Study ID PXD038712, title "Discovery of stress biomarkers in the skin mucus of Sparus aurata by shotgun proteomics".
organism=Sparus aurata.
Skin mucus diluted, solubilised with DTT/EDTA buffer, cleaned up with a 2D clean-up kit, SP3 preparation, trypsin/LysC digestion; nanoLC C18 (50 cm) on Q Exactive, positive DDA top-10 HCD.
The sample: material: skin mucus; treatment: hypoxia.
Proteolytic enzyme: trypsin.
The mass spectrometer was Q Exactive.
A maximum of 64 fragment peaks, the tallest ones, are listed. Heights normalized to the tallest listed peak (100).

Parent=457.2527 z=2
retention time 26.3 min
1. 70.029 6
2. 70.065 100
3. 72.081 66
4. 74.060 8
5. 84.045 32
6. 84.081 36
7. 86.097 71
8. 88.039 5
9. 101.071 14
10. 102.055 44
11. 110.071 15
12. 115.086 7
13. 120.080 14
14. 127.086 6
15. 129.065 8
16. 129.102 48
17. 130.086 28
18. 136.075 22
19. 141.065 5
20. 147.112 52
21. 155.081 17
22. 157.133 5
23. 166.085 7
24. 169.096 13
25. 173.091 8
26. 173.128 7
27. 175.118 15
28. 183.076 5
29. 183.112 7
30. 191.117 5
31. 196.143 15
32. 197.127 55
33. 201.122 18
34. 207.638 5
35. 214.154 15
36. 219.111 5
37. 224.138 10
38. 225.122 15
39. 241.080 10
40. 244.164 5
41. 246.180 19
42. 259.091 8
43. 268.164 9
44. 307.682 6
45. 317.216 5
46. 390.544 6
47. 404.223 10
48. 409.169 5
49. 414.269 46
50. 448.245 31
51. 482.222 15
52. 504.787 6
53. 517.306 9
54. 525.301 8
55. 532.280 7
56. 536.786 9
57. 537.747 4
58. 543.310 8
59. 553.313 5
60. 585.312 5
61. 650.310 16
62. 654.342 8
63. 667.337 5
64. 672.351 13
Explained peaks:
70.065,imm(P)
72.081,imm(V)
84.045,imm(E-18)
84.081,imm(K-17)
86.097,imm(L/I)
101.071,a1
102.055,imm(E)
129.102,y1-18
130.086,y1-17
147.112,y1
169.096,PA internal
207.638,y4^2
214.154,a2
224.138,b2-18
225.122,b2-17
241.080,EE-18 internal
246.180,y2
259.091,EE internal
268.164,PAV internal
317.216,y3
414.269,y4
448.245,precursor-18^2
482.222,b4-18
525.301,y5-18
543.310,y5
650.310,b6-18
654.342,y6-18
672.351,y6
Rank 1: QLEEPAVK
Posterior probability: 99%
Mods: none
Elemental formula: C40H68N10O14
Theoretical neutral mass: 912.4916 Da
Error: -0.9 ppm
Matched intensity: 68%
Backbone bonds with an ion: 6 of 7
Measured neutral mass: 912.491 Da
Stretches of unproven order: Q1-L2